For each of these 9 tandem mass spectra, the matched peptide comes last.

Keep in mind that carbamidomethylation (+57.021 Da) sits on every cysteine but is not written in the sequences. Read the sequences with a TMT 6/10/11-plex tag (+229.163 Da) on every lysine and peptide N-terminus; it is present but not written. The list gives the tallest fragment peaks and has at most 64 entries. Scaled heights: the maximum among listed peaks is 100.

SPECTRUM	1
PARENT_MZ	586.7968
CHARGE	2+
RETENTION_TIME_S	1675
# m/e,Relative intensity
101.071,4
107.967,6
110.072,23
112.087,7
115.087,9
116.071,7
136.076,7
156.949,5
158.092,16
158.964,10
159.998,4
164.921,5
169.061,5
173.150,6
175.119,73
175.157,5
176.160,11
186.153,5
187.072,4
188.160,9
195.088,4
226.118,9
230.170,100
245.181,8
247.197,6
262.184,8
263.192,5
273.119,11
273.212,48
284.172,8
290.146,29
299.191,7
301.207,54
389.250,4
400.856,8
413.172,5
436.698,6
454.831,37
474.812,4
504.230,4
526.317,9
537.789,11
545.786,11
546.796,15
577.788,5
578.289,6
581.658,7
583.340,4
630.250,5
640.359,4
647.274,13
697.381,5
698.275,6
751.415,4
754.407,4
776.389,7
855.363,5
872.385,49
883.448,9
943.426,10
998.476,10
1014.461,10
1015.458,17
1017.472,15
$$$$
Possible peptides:
  APQGGGGEDR: almost certain
Modified residues: only the fixed ones
Theoretical neutral mass: 1171.5785 Da
Matched intensity: 60%
Ions assigned: 175.119 -> y1+ | 290.146 -> y2+ | 647.274 -> y7+ | 872.385 -> y9+ | 436.698 -> y9++ | 301.207 -> b1+ | 526.317 -> b3+ | 583.340 -> b4+ | 640.359 -> b5+ | 697.381 -> b6+ | 754.407 -> b7+ | 883.448 -> b8+ | 998.476 -> b9+ | 158.092 -> y1-NH3+ | 273.119 -> y2-NH3+ | 630.250 -> y7-NH3+ | 855.363 -> y9-NH3+ | 273.212 -> a1+ | 577.788 -> prec-H2O++ | 169.061 -> int GE-H2O | 187.072 -> int GE | 226.118 -> int PQ | 101.071 -> immonium Q | 112.087 -> immonium R-NH3 | 230.170 -> whole tag | 578.289 -> prec-H2O++ M+1

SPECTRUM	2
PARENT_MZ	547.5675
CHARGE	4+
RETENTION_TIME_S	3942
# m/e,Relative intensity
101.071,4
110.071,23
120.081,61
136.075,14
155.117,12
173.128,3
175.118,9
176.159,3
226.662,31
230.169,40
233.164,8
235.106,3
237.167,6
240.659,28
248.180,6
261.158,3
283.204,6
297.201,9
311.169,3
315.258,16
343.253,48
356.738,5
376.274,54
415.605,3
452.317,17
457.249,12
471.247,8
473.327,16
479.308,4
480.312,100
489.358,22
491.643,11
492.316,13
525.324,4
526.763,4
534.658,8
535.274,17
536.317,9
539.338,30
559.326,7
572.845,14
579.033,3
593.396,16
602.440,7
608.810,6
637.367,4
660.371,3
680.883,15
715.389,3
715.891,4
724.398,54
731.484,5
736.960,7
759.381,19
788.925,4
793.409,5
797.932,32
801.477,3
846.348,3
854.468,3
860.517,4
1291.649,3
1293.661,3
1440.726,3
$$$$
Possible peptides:
  LHLFSSEQREEIIK: almost certain
Modified residues: only the fixed ones
Theoretical neutral mass: 2186.2465 Da
Matched intensity: 67%
Ions assigned: 376.274 -> y1+ | 489.358 -> y2+ | 602.440 -> y3+ | 731.484 -> y4+ | 572.845 -> y7++ | 637.367 -> y8++ | 680.883 -> y9++ | 724.398 -> y10++ | 797.932 -> y11++ | 854.468 -> y12++ | 343.253 -> b1+ | 480.312 -> b2+ | 240.659 -> b2++ | 593.396 -> b3+ | 297.201 -> b3++ | 793.409 -> b11++ | 715.389 -> y10-H2O++ | 715.891 -> y10-NH3++ | 788.925 -> y11-H2O++ | 315.258 -> a1+ | 452.317 -> a2+ | 233.164 -> int LF-CO | 235.106 -> int FS | 261.158 -> int LF | 101.071 -> immonium Q | 110.071 -> immonium H | 120.081 -> immonium F | 230.169 -> whole tag

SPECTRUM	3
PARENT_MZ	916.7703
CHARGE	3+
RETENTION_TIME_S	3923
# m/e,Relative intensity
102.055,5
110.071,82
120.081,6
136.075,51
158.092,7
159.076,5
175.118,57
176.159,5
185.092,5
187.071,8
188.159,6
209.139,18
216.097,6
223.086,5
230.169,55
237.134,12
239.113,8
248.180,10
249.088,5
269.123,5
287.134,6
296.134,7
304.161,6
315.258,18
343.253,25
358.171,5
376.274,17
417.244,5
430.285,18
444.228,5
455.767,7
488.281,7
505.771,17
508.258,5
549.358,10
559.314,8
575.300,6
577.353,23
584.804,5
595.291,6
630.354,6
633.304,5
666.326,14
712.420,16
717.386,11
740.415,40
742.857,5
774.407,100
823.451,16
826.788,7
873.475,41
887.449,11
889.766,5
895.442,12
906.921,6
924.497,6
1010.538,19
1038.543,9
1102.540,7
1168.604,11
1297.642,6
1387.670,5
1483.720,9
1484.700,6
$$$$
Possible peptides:
  ISFYM(+15.99)TNYGEEGTHVGSAAALER: almost certain
Modified residues: oxidation on M5
Theoretical neutral mass: 2747.3064 Da
Matched intensity: 86%
Ions assigned: 175.118 -> y1+ | 304.161 -> y2+ | 417.244 -> y3+ | 488.281 -> y4+ | 559.314 -> y5+ | 630.354 -> y6+ | 717.386 -> y7+ | 774.407 -> y8+ | 873.475 -> y9+ | 1010.538 -> y10+ | 505.771 -> y10++ | 1168.604 -> y12+ | 584.804 -> y12++ | 1297.642 -> y13+ | 1483.720 -> y15+ | 343.253 -> b1+ | 430.285 -> b2+ | 577.353 -> b3+ | 740.415 -> b4+ | 887.449 -> b5+ | 1102.540 -> b7+ | 158.092 -> y1-NH3+ | 287.134 -> y2-NH3+ | 823.451 -> b5-CH4SO+ | 924.497 -> b6-CH4SO+ | 1038.543 -> b7-CH4SO+ | 1387.670 -> b10-CH4SO+ | 315.258 -> a1+ | 549.358 -> a3+ | 712.420 -> a4+ | 895.442 -> prec-CH4SO+++ | 159.076 -> int GT | 187.071 -> int GE | 209.139 -> int HV-CO | 216.097 -> int TN | 237.134 -> int HV | 239.113 -> int TH | 249.088 -> int M(+15.99)T | 296.134 -> int GTH | 102.055 -> immonium E | 110.071 -> immonium H | 120.081 -> immonium F | 136.075 -> immonium Y | 230.169 -> whole tag

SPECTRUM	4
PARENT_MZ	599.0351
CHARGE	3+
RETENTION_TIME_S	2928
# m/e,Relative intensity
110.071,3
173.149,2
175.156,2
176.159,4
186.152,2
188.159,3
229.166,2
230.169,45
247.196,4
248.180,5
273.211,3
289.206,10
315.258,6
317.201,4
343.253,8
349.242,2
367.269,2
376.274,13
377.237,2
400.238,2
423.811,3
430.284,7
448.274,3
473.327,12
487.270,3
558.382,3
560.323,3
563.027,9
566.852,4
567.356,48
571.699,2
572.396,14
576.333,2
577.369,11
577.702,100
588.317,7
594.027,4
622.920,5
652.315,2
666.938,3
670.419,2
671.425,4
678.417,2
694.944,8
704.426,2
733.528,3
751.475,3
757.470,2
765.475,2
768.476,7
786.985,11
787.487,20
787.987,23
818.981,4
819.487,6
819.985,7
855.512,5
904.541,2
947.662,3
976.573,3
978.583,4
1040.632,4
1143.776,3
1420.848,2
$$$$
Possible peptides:
  SM(+15.99)STPVTLKK: highly likely
Modified residues: oxidation on M2
Theoretical neutral mass: 1794.0893 Da
Matched intensity: 44%
Ions assigned: 376.274 -> y1+ | 733.528 -> y2+ | 367.269 -> y2++ | 423.811 -> y3++ | 947.662 -> y4+ | 1143.776 -> y6+ | 572.396 -> y6++ | 622.920 -> y7++ | 317.201 -> b1+ | 652.315 -> b4+ | 400.238 -> b2-CH4SO+ | 487.270 -> b3-CH4SO+ | 588.317 -> b4-CH4SO+ | 289.206 -> a1+ | 577.702 -> prec-CH4SO+++ | 230.169 -> whole tag

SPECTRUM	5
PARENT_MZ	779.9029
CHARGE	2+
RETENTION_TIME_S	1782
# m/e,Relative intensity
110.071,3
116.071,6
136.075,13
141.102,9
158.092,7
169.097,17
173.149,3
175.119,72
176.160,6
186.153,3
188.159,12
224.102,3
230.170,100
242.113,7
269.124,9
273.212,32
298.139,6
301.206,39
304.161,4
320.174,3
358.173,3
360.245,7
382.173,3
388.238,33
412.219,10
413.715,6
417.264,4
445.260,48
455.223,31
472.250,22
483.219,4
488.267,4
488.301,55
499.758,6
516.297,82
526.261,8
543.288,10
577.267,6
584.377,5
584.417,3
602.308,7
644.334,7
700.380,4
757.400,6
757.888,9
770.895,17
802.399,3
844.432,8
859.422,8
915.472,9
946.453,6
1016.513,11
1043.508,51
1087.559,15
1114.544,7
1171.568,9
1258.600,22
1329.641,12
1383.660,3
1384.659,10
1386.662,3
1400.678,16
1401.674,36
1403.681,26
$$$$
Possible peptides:
  ASGAPSGSATAPAER: almost certain
Modified residues: only the fixed ones
Theoretical neutral mass: 1557.7950 Da
Matched intensity: 77%
Ions assigned: 175.119 -> y1+ | 304.161 -> y2+ | 472.250 -> y4+ | 543.288 -> y5+ | 644.334 -> y6+ | 802.399 -> y8+ | 859.422 -> y9+ | 946.453 -> y10+ | 1043.508 -> y11+ | 1114.544 -> y12+ | 1171.568 -> y13+ | 1258.600 -> y14+ | 301.206 -> b1+ | 388.238 -> b2+ | 445.260 -> b3+ | 516.297 -> b4+ | 700.380 -> b6+ | 757.400 -> b7+ | 844.432 -> b8+ | 915.472 -> b9+ | 1016.513 -> b10+ | 1087.559 -> b11+ | 158.092 -> y1-NH3+ | 358.173 -> y3-NH3+ | 455.223 -> y4-NH3+ | 526.261 -> y5-NH3+ | 273.212 -> a1+ | 360.245 -> a2+ | 417.264 -> a3+ | 488.301 -> a4+ | 770.895 -> prec-H2O++ | 141.102 -> int AP-CO | 169.097 -> int AP | 224.102 -> int PSG-H2O | 242.113 -> int PSG | 298.139 -> int PAE | 230.170 -> whole tag

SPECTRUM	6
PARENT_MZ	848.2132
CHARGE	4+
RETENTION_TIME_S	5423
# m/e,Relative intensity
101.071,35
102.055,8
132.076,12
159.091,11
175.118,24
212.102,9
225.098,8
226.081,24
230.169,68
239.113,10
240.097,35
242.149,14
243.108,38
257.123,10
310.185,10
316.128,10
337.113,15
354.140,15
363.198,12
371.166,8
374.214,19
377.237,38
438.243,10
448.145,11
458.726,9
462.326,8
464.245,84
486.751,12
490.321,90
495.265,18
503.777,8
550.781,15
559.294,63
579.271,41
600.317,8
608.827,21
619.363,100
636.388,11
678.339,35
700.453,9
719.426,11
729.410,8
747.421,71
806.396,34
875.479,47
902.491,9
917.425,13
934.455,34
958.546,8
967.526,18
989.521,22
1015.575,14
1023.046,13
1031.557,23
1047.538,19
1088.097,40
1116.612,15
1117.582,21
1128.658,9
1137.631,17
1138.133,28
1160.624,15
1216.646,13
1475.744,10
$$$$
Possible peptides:
  FLEQQNQVLQTKWELLQQVNTSTR: highly likely
Modified residues: only the fixed ones
Theoretical neutral mass: 3388.8509 Da
Matched intensity: 47%
Ions assigned: 175.118 -> y1+ | 363.198 -> y3+ | 464.245 -> y4+ | 377.237 -> b1+ | 490.321 -> b2+ | 619.363 -> b3+ | 747.421 -> b4+ | 875.479 -> b5+ | 989.521 -> b6+ | 1117.582 -> b7+ | 1216.646 -> b8+ | 958.546 -> b12++ | 458.726 -> y8-NH3++ | 729.410 -> b4-H2O+ | 462.326 -> a2+ | 719.426 -> a4+ | 371.166 -> int QQN | 700.453 -> int LQTK | 101.071 -> immonium Q | 102.055 -> immonium E | 159.091 -> immonium W | 230.169 -> whole tag

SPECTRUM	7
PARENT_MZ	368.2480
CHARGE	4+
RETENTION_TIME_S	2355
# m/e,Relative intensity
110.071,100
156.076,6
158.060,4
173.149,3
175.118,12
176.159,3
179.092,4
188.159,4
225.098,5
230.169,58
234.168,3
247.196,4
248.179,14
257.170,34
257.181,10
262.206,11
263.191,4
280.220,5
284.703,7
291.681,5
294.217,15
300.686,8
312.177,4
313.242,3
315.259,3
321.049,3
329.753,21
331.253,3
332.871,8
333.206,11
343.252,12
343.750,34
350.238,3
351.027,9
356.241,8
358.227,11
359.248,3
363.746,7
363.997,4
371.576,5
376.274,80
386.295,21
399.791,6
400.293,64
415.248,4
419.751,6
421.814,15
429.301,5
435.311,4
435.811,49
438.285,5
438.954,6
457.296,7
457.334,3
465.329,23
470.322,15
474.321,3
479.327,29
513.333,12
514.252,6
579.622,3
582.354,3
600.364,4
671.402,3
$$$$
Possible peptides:
  KVLASHK: almost certain
Modified residues: only the fixed ones
Theoretical neutral mass: 1468.9698 Da
Matched intensity: 63%
Ions assigned: 376.274 -> y1+ | 513.333 -> y2+ | 257.170 -> y2++ | 600.364 -> y3+ | 300.686 -> y3++ | 671.402 -> y4+ | 294.217 -> b1++ | 343.750 -> b2++ | 400.293 -> b3++ | 435.811 -> b4++ | 479.327 -> b5++ | 359.248 -> y1-NH3+ | 582.354 -> y3-H2O+ | 291.681 -> y3-H2O++ | 470.322 -> b5-H2O++ | 363.746 -> prec-H2O++++ | 225.098 -> int SH | 110.071 -> immonium H | 230.169 -> whole tag | 363.997 -> prec-H2O++++ M+1

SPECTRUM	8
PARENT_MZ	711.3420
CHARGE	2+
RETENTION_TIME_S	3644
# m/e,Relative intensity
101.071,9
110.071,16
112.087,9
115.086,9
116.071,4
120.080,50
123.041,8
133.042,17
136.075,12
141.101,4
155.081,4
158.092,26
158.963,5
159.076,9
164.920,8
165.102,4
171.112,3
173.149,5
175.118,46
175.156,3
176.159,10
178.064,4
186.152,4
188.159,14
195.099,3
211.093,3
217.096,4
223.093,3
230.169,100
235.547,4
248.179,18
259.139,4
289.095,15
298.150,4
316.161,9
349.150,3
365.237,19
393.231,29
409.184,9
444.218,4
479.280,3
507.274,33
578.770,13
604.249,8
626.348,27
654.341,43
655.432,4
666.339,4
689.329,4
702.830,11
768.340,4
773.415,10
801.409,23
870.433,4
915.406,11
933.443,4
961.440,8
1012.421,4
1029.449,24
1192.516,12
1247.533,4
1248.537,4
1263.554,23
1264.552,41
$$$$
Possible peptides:
  YNFFCQGTR: almost certain
Modified residues: only the fixed ones
Theoretical neutral mass: 1420.6761 Da
Matched intensity: 69%
Ions assigned: 175.118 -> y1+ | 768.340 -> y6+ | 915.406 -> y7+ | 1029.449 -> y8+ | 393.231 -> b1+ | 507.274 -> b2+ | 654.341 -> b3+ | 801.409 -> b4+ | 961.440 -> b5+ | 158.092 -> y1-NH3+ | 259.139 -> y2-NH3+ | 316.161 -> y3-NH3+ | 444.218 -> y4-NH3+ | 604.249 -> y5-NH3+ | 1012.421 -> y8-NH3+ | 365.237 -> a1+ | 479.280 -> a2+ | 626.348 -> a3+ | 773.415 -> a4+ | 933.443 -> a5+ | 702.830 -> prec-NH3++ | 159.076 -> int GT | 289.095 -> int CQ | 409.184 -> int NFF | 101.071 -> immonium Q | 112.087 -> immonium R-NH3 | 120.080 -> immonium F | 133.042 -> immonium C(cam) | 136.075 -> immonium Y | 230.169 -> whole tag

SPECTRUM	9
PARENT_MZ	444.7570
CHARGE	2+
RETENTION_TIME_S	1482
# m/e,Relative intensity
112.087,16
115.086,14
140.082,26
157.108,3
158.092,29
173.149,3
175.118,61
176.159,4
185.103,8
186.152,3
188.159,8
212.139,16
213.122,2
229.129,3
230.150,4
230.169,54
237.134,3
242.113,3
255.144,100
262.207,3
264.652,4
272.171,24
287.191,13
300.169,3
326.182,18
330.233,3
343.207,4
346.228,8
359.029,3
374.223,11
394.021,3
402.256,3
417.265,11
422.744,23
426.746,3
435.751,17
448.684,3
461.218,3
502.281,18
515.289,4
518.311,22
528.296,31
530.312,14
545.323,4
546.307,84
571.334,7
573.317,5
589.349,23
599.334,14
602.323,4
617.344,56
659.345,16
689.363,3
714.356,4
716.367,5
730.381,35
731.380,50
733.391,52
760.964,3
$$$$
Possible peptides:
  GSATAPR: highly likely
Modified residues: only the fixed ones
Theoretical neutral mass: 887.5028 Da
Matched intensity: 62%
Ions assigned: 175.118 -> y1+ | 272.171 -> y2+ | 343.207 -> y3+ | 515.289 -> y5+ | 602.323 -> y6+ | 287.191 -> b1+ | 374.223 -> b2+ | 546.307 -> b4+ | 617.344 -> b5+ | 157.108 -> y1-H2O+ | 158.092 -> y1-NH3+ | 255.144 -> y2-NH3+ | 326.182 -> y3-NH3+ | 528.296 -> b4-H2O+ | 599.334 -> b5-H2O+ | 346.228 -> a2+ | 417.265 -> a3+ | 518.311 -> a4+ | 589.349 -> a5+ | 435.751 -> prec-H2O++ | 112.087 -> immonium R-NH3 | 230.169 -> whole tag

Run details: The sample was obtained from Mus musculus. The sample: material: CD4+ T cell blasts; extract: streptavidin affinity purification; mixed: p110δ-AviTag vs control pull-down, unstimulated vs TCR-stimulated. Enzyme: trypsin. Fragment spectra were generated by HCD and measured on Q Exactive Plus.